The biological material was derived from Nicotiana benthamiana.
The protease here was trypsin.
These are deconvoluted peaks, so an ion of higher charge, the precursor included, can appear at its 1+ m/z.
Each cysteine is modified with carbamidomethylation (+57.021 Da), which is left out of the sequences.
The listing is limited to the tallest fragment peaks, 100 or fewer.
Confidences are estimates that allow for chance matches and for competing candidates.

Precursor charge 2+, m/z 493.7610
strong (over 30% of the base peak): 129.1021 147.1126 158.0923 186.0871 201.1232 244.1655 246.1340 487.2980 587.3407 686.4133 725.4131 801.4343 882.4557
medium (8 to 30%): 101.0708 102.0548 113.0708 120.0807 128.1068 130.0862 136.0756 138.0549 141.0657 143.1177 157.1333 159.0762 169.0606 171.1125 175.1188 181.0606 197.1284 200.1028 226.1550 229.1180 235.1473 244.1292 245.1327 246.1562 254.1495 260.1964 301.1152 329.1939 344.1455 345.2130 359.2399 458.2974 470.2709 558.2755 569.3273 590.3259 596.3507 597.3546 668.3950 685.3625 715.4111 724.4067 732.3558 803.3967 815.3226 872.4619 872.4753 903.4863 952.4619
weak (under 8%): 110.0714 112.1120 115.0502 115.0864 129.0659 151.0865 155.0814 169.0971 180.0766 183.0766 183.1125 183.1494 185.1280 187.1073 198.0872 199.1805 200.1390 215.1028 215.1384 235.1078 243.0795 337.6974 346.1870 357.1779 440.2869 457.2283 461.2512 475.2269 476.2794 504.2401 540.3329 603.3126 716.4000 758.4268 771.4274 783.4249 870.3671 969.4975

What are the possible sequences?
NADVELTPK
Posterior probability: 99%

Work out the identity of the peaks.
  102.0548 immonium E
  129.1021 y1-H2O
  130.0862 y1-NH3
  147.1126 y1
  158.0923 a2
  169.0606 b2-NH3
  186.0871 b2
  226.1550 y2-H2O
  244.1655 y2
  301.1152 b3
  344.1455 DVE internal
  345.2130 y3
  440.2869 y4-H2O
  457.2283 DVEL internal
  458.2974 y4
  569.3273 y5-H2O
  587.3407 y5
  668.3950 y6-H2O
  686.4133 y6
  783.4249 y7-H2O
  801.4343 y7
  872.4753 y8